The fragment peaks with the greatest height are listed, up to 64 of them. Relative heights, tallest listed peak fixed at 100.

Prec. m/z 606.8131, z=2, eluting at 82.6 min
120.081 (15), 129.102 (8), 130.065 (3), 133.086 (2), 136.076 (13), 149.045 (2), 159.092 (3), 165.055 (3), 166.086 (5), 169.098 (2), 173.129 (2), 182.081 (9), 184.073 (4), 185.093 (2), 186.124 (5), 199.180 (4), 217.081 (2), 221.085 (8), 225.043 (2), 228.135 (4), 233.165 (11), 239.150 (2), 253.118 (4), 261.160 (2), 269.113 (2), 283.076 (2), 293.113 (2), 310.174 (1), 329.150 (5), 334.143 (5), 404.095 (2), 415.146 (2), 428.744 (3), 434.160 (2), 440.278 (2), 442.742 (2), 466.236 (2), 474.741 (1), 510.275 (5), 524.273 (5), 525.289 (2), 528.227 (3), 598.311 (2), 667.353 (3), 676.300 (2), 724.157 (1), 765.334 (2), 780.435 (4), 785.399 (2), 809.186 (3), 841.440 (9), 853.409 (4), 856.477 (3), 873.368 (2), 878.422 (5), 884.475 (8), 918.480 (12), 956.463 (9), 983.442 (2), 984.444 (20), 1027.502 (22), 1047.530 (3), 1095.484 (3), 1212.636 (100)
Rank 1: GKADARWVYF (confidence 0.99)
Modifications: none | Monoisotopic mass: 1211.6087 Da | Error: +2.4 ppm | Cleavages seen: 6 of 9 | Protein match: Emopamil-binding protein-like (EBPL, Q9BY08) | Position in protein: 85-94 | Taxon: Homo sapiens | Neutral mass: 1211.612 Da | Stretches of unproven order: G1-K2, A5-W7
Marked peaks: immonium F = 120.081; immonium Y = 136.076; immonium W = 159.092; y1 = 166.086; b2-NH3 = 169.098; b2 = 186.124; b3-H2O = 239.150; y2 = 329.150; b8^2 = 442.742; b9^2 = 524.273; b7 = 785.399; y6 = 841.440; a8 = 856.477; b8 = 884.475; y7 = 956.463; y8 = 1027.502; b9 = 1047.530

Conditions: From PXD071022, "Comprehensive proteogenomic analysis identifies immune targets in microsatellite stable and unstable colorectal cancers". Taxonomy: Homo sapiens. Sample conditions: material: primary tumor tissue (colon); clinical group: colorectal adenocarcinoma; extract: HLA class I peptides (W6/32 immunoprecipitation). The samples were not digested with a protease. Tandem mass spectra were obtained on Orbitrap Ascend.